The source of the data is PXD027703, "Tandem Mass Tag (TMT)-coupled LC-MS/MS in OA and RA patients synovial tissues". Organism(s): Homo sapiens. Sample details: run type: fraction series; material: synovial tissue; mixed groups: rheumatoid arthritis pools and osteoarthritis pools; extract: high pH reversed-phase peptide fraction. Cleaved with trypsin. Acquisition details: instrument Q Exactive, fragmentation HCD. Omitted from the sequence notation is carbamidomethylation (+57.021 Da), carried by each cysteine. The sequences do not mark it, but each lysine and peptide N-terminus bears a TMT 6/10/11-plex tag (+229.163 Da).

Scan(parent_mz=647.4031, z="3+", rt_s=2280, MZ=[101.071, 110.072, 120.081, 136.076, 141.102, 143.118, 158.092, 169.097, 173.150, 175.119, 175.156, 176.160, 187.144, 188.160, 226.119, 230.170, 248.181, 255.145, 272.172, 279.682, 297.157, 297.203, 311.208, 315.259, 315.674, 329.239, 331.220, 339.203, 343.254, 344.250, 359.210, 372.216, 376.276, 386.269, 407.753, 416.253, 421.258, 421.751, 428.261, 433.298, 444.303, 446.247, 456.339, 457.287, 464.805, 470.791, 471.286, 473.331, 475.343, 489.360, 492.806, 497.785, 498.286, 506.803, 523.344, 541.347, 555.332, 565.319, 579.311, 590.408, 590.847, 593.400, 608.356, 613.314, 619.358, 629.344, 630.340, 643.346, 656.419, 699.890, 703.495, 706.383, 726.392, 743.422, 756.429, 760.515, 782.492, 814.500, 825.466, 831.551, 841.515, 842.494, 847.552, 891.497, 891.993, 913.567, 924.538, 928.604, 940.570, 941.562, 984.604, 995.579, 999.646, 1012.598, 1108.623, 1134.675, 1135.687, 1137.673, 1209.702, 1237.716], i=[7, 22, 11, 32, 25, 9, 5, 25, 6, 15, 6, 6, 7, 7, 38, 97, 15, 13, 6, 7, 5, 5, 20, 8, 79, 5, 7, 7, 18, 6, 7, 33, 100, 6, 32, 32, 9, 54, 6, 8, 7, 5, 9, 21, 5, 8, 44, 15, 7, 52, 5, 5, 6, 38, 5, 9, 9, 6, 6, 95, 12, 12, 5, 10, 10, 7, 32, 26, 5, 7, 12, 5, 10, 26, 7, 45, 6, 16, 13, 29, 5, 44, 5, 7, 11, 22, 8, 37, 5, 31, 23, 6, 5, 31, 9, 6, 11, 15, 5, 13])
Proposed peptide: REDLVVAPAGITLK 0.99
Modifications: only the fixed ones; Formula: C82[13C]8H156N20[15N]2O24; Calculated monoisotopic mass: 1939.1872 Da; Precursor mass error: +0.1 ppm; Matched intensity: 66%; Bonds covered: 12 of 13; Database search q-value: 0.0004; Neutral mass: 1939.187 Da; Order not shown by the fragments: E2-D3
Labelled peaks:
376.276 → y1
489.360 → y2
590.408 → y3
703.495 → y4
760.515 → y5
831.551 → y6
928.604 → y7
464.805 → y7^2
999.646 → y8
386.269 → b1
630.340 → b3
315.674 → b3^2
743.422 → b4
372.216 → b4^2
842.494 → b5
421.751 → b5^2
941.562 → b6
471.286 → b6^2
1012.598 → b7
506.803 → b7^2
555.332 → b8^2
590.847 → b9^2
1237.716 → b10
619.358 → b10^2
541.347 → y9-NH3^2
498.286 → b2-NH3
613.314 → b3-NH3
726.392 → b4-NH3
825.466 → b5-NH3
924.538 → b6-NH3
995.579 → b7-NH3
814.500 → a5
913.567 → a6
984.604 → a7
141.102 → int AP-CO
169.097 → int AP
226.119 → int PAG
297.157 → int APAG
339.203 → int VAPA
230.170 → intact tag